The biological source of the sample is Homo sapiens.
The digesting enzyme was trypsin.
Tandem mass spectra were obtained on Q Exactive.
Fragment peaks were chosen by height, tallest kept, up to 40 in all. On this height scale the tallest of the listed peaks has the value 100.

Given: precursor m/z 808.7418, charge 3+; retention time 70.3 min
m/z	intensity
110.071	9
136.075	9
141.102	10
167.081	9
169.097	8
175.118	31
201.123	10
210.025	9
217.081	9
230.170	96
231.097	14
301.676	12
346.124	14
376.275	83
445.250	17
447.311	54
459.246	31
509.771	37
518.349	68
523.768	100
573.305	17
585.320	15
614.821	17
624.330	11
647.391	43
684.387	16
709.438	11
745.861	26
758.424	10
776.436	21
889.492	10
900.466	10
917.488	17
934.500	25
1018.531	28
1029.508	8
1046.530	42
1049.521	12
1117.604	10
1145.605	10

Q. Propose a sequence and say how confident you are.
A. [+229.1629]-RSEVSEEVTEN[+0.9840]GTEEAAK[+229.1629] (secure, 98%)

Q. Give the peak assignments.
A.
y1	376.275
y2	447.311
y3	518.349
y4	647.391
y5	776.436
y7	934.500
y8	1049.521
b3^2	301.676
b6	917.488
b6^2	459.246
b7	1046.530
b7^2	523.768
b8	1145.605
b8^2	573.305
b11^2	745.861
y5-H2O	758.424
b3-NH3	585.320
b4-NH3	684.387
b6-NH3	900.466
b7-NH3	1029.508
b9-H2O^2	614.821
a6	889.492
a7	1018.531
a8	1117.604
internal VT	201.123
internal SE	217.081
internal TE	231.097
internal SEE	346.124
intact tag	230.170